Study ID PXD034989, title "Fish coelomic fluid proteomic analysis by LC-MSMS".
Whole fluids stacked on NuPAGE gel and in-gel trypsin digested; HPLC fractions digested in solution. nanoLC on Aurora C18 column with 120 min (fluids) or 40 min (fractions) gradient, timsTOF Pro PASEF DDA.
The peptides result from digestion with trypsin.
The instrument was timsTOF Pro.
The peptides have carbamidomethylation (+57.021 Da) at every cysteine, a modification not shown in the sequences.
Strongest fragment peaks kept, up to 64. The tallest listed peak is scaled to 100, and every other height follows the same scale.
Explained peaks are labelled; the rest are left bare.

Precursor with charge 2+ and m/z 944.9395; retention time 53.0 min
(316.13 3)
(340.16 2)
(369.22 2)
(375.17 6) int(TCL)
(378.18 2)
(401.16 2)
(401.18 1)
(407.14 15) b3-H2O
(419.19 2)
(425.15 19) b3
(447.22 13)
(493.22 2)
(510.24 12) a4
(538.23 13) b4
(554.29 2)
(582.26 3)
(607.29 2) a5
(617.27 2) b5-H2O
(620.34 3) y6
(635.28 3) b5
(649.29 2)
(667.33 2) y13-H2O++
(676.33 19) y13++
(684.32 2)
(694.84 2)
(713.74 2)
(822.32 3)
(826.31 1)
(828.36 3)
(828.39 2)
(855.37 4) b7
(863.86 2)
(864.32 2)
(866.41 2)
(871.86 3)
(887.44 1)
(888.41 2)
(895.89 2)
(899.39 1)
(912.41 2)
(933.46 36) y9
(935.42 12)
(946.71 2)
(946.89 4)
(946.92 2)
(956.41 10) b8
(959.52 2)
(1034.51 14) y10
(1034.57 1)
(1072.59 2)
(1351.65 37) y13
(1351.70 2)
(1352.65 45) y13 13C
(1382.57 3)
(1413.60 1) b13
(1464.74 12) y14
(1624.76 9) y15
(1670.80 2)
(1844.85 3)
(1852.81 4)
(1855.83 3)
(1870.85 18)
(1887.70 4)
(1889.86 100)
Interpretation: YTCLPGYTPSEGSLTSR
Confidence: almost certain, 99%
Calculated mass: 1887.8673 Da
Precursor mass error: -1.5 ppm
Bonds covered: 8 of 16
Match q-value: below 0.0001
Stretches of unproven order: Y1-T2, G6-Y7, P9-E11, G12-S13, L14-R17